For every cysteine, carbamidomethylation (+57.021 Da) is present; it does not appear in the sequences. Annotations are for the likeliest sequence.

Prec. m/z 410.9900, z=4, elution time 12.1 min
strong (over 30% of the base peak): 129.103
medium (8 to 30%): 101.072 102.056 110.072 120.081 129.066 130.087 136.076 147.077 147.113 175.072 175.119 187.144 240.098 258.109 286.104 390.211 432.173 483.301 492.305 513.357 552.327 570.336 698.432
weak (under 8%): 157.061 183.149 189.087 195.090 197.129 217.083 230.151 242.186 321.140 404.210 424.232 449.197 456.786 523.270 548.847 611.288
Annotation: [(147.113, "y(1) +K"), (570.336, "y(5)"), (698.432, "y(6) +K"), (456.786, "y(8) 2+ +TL"), (492.305, "y(9) 2+ +A"), (548.847, "y(10) 2+ +L"), (175.072, "b(2) +SS"), (432.173, "b(4) +EQ"), (129.103, "y(1)-H2O"), (130.087, "y(1)-NH3"), (552.327, "y(5)-H2O"), (483.301, "y(9)-H2O 2+"), (157.061, "b(2)-H2O"), (286.104, "b(3)-H2O"), (147.077, "a(2)"), (424.232, "internal-KGHT"), (101.072, "Q immonium"), (102.056, "E immonium"), (110.072, "H immonium")]
Assignment: SSEQILATLKGHTKK - confident, 99%
Calculated mass: 1639.9257 Da | Mass error: +3.1 ppm | Backbone bonds with an ion: 8 of 14 | Source protein: Pre-mRNA-processing factor 19 (PRPF19, Q9UMS4) | Protein positions: 252-266 | Order taken from the database: E3-Q4, T8-L9, G11-K14

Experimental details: Organism: Homo sapiens. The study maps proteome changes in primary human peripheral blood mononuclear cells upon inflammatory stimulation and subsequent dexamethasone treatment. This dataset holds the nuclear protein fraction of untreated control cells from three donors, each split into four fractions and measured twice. Experimental condition: material: peripheral blood mononuclear cells; treatment: untreated control; extract: nuclear proteins; method: Q Exactive LC-MS/MS. Cleavage enzyme: trypsin. Fragmentation technique: HCD.